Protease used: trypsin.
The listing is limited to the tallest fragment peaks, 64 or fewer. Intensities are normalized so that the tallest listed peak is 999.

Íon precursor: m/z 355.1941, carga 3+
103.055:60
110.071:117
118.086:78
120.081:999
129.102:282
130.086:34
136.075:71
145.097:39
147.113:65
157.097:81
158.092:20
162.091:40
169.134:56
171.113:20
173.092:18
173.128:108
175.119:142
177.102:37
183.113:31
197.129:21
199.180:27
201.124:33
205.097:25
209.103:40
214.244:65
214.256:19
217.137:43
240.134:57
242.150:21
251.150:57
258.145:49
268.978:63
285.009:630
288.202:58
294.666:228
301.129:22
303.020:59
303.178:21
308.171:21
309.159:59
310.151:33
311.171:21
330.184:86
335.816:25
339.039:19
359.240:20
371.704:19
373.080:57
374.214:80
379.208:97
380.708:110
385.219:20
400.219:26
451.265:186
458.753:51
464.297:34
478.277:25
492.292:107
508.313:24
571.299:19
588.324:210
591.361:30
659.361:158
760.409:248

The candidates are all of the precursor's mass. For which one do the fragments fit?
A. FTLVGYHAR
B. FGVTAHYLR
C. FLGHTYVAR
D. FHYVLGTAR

The answer is B.

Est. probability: 0.99
Peak labels:
| m/z | ion |
|---|---|
| 175.119 | y1 |
| 288.202 | y2 |
| 451.265 | y3 |
| 588.324 | y4 |
| 294.666 | y4^2+ |
| 659.361 | y5 |
| 330.184 | y5^2+ |
| 760.409 | y6 |
| 380.708 | y6^2+ |
| 458.753 | y8^2+ |
| 205.097 | b2 |
| 158.092 | y1-17 |
| 571.299 | y4-17 |
| 371.704 | y6-18^2+ |
| 177.102 | a2 |
| 129.102 | internal GV-28 |
| 145.097 | internal TA-28 |
| 157.097 | internal GV |
| 173.092 | internal TA |
| 173.128 | internal VT-28 |
| 183.113 | internal VT-18 |
| 201.124 | internal VT |
| 209.103 | internal AH |
| 240.134 | internal GVT-18 |
| 258.145 | internal GVT |
| 301.129 | internal HY |
| 310.151 | internal TAH |
| 110.071 | imm. H |
| 120.081 | imm. F |
| 136.075 | imm. Y |